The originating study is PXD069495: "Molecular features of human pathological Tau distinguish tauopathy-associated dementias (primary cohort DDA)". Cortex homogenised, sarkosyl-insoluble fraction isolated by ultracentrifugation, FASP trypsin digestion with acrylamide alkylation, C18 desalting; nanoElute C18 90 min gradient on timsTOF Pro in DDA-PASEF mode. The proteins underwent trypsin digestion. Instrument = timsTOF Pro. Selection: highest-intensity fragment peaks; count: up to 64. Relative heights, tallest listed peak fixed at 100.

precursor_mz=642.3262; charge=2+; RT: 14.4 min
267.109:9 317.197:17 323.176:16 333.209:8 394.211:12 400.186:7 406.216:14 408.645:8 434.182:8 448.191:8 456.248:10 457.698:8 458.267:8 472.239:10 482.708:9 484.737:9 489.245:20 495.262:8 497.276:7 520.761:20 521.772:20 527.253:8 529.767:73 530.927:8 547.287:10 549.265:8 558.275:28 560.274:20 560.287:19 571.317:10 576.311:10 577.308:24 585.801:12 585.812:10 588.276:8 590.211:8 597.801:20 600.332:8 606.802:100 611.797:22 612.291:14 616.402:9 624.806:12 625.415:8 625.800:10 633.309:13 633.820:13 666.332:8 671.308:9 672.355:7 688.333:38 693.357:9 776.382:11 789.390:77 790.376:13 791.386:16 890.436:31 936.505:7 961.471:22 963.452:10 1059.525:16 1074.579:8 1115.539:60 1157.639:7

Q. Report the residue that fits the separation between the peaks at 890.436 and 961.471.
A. The separation is 71.035, consistent with alanine (A) at residue mass 71.037.

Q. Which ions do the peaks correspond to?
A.
- y3 +AAR, 317.197
- y5 +GD, 489.245
- y6 +A, 560.274
- y7 +Q, 688.333
- y8 +T, 789.390
- y9 +T, 890.436
- y10 +A, 961.471
- y11++ +P, 529.767
- y12 +G, 1115.539
- y12++, 558.275
- y13++ +P, 606.802
- b4, 323.176
- b5 +A, 394.211
- b6 +T, 495.262
- y7-NH3, 671.308
- y10-H2O++, 472.239
- y11-H2O++, 520.761
- y12-H2O++, 549.265
- y13-H2O++, 597.801
- p-H2O++, 633.309
- p-NH3++, 633.820

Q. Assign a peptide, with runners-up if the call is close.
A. APGPATTQAGDAAR (confident)

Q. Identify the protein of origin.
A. Synaptogyrin-3 (SYNGR3, O43761), residues 134 to 147.

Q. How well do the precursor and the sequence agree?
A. The calculated m/z is 642.3206, so the error is +8.8 ppm.